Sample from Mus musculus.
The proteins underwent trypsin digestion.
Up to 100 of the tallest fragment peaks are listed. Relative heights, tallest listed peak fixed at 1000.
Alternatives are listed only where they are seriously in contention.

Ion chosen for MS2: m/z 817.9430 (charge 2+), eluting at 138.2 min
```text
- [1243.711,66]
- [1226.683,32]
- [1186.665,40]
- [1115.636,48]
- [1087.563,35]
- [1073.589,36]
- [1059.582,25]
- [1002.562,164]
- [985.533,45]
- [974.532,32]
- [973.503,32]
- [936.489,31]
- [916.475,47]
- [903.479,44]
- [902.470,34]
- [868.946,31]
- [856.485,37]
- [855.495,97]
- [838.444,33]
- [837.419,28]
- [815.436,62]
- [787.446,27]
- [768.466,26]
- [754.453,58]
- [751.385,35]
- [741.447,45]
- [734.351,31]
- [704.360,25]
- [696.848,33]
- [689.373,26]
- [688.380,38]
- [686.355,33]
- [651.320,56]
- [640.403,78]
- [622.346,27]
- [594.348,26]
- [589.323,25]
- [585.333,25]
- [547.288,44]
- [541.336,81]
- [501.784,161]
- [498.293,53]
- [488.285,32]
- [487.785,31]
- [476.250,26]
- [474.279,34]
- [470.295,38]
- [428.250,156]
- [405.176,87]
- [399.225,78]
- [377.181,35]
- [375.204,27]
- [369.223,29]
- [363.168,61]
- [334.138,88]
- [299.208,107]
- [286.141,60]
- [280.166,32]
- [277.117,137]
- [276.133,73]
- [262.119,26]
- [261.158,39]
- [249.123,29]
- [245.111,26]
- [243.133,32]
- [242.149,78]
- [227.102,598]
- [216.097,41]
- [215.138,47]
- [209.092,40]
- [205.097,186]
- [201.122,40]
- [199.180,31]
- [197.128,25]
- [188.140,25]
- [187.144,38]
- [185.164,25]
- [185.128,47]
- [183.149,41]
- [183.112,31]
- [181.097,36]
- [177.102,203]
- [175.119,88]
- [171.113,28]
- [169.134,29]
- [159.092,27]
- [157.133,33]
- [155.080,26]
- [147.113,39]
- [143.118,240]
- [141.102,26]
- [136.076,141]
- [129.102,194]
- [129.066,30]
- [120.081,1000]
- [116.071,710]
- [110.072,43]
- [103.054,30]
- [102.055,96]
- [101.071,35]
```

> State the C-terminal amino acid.
Proline, P.

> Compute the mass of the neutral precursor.
1633.871 Da, where the mass equals 2 times (m/z − 1.00728).

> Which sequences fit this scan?
[Carbamidomethyl]-LKEIVTNFLAGFEP
Confidence in the match: strong
Not ruled out: nothing close

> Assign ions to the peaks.
101.07 is internal-AG-CO; 102.06 is imm. E; 116.07 is y1+; 120.08 is imm. F; 129.07 is internal-AG; 143.12 is a1+; 157.13 is internal-LA-CO; 171.11 is b1+; 177.10 is internal-GF-CO; 183.11 is internal-VT-H2O; 185.13 is internal-LA; 201.12 is internal-VT; 205.10 is internal-GF; 215.14 is internal-EI-CO; 216.10 is internal-TN; 227.10 is y2-H2O+; 242.15 is internal-LAG; 243.13 is internal-EI; 245.11 is y2+; 249.12 is internal-FE-CO; 261.16 is internal-FL; 262.12 is internal-NF; 276.13 is internal-AGF; 277.12 is internal-FE; 299.21 is b2+; 334.14 is internal-GFE; 363.17 is internal-TNF; 375.20 is internal-NFL; 405.18 is internal-AGFE; 428.25 is b3+; 470.30 is internal-KEIV; 476.25 is internal-TNFL; 501.78 is b8++; 541.34 is b4+; 585.33 is b10-NH3++; 622.35 is b11++; 640.40 is b5+; 741.45 is b6+; 855.50 is b7+; 985.53 is b8-NH3+; 1002.56 is b8+; 1115.64 is b9+; 1186.67 is b10+; 1226.68 is b11-NH3+; 1243.71 is b11+

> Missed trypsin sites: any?
Missed after K2; count 1.

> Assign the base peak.
The peak at m/z 120.081 is assigned to imm. F, which represents the immonium ion of phenylalanine.

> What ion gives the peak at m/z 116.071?
The ion y1+ accounts for m/z 116.071: the last residue (P), charge 1+.